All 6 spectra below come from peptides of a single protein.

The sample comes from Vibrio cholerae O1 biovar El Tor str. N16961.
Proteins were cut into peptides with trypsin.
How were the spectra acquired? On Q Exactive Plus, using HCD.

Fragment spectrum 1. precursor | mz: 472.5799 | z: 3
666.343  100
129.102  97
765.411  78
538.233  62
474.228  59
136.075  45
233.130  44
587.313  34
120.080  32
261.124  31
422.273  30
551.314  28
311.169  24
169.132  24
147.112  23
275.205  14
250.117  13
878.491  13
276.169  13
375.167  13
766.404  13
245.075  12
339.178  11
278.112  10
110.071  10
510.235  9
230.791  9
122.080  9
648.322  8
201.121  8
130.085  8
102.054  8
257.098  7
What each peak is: y1 147.112 | y2 275.205 | y3 422.273 | y4 551.314 | y5 666.343 | y6 765.411 | y7 878.491 | b2 261.124 | b3 375.167 | b4 538.233 | y1-H2O 129.102 | y1-NH3 130.085 | y5-H2O 648.322 | b3-CH4SO 311.169 | b4-CH4SO 474.228 | b5-CH4SO 587.313 | a2 233.130 | a4 510.235 | DE internal 245.075 | NY-CO internal 250.117 | FK internal 276.169 | NY internal 278.112 | Imm-E 102.054 | Imm-F 120.080 | Imm-Y 136.075
Peptide candidates:
  M(+15.99)INYLVDEFKK: 0.99

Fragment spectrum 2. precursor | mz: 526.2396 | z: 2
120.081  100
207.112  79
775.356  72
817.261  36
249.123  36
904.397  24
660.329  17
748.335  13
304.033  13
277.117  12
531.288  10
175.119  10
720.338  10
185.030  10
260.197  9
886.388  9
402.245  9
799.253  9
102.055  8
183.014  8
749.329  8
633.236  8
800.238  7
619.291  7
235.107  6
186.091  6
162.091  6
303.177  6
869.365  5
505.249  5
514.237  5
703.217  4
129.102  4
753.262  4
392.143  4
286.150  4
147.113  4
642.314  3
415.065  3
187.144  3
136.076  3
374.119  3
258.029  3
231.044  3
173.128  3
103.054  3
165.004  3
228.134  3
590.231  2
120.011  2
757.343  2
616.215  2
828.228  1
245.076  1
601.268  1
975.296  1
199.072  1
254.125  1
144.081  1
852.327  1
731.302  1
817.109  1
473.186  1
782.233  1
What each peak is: y1 175.119 | y2 303.177 | y3 402.245 | y4 531.288 | y5 660.329 | y6 775.356 | y7 904.397 | b2 277.117 | b3 392.143 | y2-NH3 286.150 | y5-H2O 642.314 | y6-H2O 757.343 | y7-H2O 886.388 | a2 249.123 | VQ internal 228.134 | ED internal 245.076 | EDE internal 374.119 | DEEV internal 473.186 | Imm-E 102.055 | Imm-F 120.081
Peptide candidates:
  FEDEEVQR: 0.99

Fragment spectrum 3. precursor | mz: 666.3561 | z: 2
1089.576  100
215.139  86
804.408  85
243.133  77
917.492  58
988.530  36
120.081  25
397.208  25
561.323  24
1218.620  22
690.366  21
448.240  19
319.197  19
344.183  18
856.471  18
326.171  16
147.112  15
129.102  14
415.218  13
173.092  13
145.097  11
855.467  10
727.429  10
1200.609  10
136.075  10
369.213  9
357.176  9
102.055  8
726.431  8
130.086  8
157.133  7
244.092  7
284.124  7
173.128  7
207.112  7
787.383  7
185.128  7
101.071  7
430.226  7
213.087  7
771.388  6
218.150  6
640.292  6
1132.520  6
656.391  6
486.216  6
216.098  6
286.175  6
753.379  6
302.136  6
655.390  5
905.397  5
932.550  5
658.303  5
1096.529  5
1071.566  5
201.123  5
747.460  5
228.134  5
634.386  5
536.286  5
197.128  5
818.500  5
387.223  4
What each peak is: y1 147.112 | y2 218.150 | y3 319.197 | y4 448.240 | y5 561.323 | y6 690.366 | y7 804.408 | y8 917.492 | y9 988.530 | y10 1089.576 | y11 1218.620 | b2 243.133 | b3 344.183 | b4 415.218 | b7 771.388 | y1-H2O 129.102 | y1-NH3 130.086 | y2-NH3 201.123 | y4-H2O 430.226 | y7-NH3 787.383 | y10-H2O 1071.566 | y10-H2O^2 536.286 | y11-H2O 1200.609 | b3-H2O 326.171 | b4-H2O 397.208 | b7-H2O 753.379 | a2 215.139 | a4 387.223 | TA-CO internal 145.097 | AI-CO internal 157.133 | TA internal 173.092 | AI internal 185.128 | NE-CO internal 216.098 | IN internal 228.134 | NE internal 244.092 | ETA-H2O internal 284.124 | TAI internal 286.175 | ETA internal 302.136 | INE internal 357.176 | NELE internal 486.216 | Imm-E 102.055
Peptide candidates:
  IETAINELETAK: 0.99

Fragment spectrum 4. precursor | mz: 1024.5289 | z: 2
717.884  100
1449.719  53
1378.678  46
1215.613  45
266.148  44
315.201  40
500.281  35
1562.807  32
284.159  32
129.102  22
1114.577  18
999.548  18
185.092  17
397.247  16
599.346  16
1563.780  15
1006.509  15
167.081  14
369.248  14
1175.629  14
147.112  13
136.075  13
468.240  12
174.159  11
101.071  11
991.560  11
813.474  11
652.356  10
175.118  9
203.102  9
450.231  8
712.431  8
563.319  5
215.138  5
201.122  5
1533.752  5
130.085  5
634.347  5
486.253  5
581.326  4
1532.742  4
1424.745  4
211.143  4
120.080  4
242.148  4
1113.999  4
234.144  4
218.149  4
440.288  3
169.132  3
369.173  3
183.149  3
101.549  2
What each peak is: y1 147.112 | y2 218.149 | y3 315.201 | y5 500.281 | y7 712.431 | y8 813.474 | y10 999.548 | y11 1114.577 | y12 1215.613 | y13 1378.678 | y15 1562.807 | b2 203.102 | b5 486.253 | b14 1449.719 | y1-H2O 129.102 | y1-NH3 130.085 | y2-NH3 201.122 | b2-H2O 185.092 | b4-H2O 369.173 | b5-H2O 468.240 | b6-H2O 581.326 | b7-H2O 652.356 | TL internal 215.138 | PSV-H2O internal 266.148 | PSV internal 284.159 | Imm-Q 101.071 | Imm-Y 136.075
Peptide candidates:
  TTPSVIAYTDGETLVGQPAK: 0.99

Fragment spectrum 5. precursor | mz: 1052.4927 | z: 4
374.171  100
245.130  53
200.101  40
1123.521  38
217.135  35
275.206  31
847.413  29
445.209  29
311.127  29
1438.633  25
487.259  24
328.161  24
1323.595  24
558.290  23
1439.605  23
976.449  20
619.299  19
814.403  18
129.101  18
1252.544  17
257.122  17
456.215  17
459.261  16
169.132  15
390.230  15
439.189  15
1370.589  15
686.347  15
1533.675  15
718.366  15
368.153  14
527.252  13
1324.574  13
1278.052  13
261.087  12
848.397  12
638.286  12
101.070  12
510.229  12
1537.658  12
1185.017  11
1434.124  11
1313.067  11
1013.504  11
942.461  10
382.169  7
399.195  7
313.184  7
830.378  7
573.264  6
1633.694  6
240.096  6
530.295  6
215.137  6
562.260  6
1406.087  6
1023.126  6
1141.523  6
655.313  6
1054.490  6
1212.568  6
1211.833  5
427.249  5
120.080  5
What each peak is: y2 275.206 | y3 390.230 | y5 619.299 | y6 718.366 | y7 847.413 | y8 976.449 | y9 1123.521 | y9^2 562.260 | y10 1252.544 | y11 1323.595 | y12 1438.633 | y20^2 1141.523 | y21^2 1185.017 | y24^2 1313.067 | y27^2 1434.124 | y29^2 1533.675 | b2 245.130 | b3 374.171 | b4 487.259 | b5 558.290 | b6 686.347 | b7 814.403 | b8 942.461 | b9 1013.504 | y1-H2O 129.101 | y7-NH3 830.378 | a2 217.135 | a4 459.261 | a5 530.295 | AQ internal 200.101 | QQ internal 257.122 | ME internal 261.087 | IAQ internal 313.184 | AQQ internal 328.161 | QAQA internal 399.195 | MEIA internal 445.209 | AQQQ internal 456.215 | Imm-Q 101.070 | Imm-F 120.080
Peptide candidates:
  LMEIAQQQAQAQGANAGQSSAKEDDVVDAEFEEVNDDKK: 0.99

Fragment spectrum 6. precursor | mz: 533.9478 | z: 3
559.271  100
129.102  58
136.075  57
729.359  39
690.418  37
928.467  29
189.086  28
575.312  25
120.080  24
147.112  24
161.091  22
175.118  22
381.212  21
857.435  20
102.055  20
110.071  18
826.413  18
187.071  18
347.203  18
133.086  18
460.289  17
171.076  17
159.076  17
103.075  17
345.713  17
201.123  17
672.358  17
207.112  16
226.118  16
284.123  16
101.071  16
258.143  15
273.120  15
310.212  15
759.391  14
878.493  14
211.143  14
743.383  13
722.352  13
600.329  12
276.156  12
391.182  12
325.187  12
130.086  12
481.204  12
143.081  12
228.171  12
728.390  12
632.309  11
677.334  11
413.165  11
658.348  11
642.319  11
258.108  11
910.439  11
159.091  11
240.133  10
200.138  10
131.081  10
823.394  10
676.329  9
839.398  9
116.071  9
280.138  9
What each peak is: y1 147.112 | y2 276.156 | y3 391.182 | y5 559.271 | y5^2 280.138 | y6 672.358 | y7 743.383 | b5 600.329 | b7 728.390 | b8 857.435 | b9 928.467 | y1-H2O 129.102 | y1-NH3 130.086 | y2-H2O 258.143 | b2-NH3 240.133 | b2-H2O^2 120.080 | EAG internal 258.108 | PAD internal 284.123 | PADE internal 413.165 | Imm-Q 101.071 | Imm-E 102.055
Peptide candidates:
  KQITEAGEALPADEK: 0.99

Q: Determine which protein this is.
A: Chaperone protein DnaK (dnaK, O34241).

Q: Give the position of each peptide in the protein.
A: TTPSVIAYTDGETLVGQPAK (35-54), FEDEEVQR (76-83), MINYLVDEFKK (235-245), KQITEAGEALPADEK (547-561), IETAINELETAK (564-575), LMEIAQQQAQAQGANAGQSSAKEDDVVDAEFEEVNDDKK (597-635).

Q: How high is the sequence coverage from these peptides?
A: 105 of 635 amino acid residues (17%).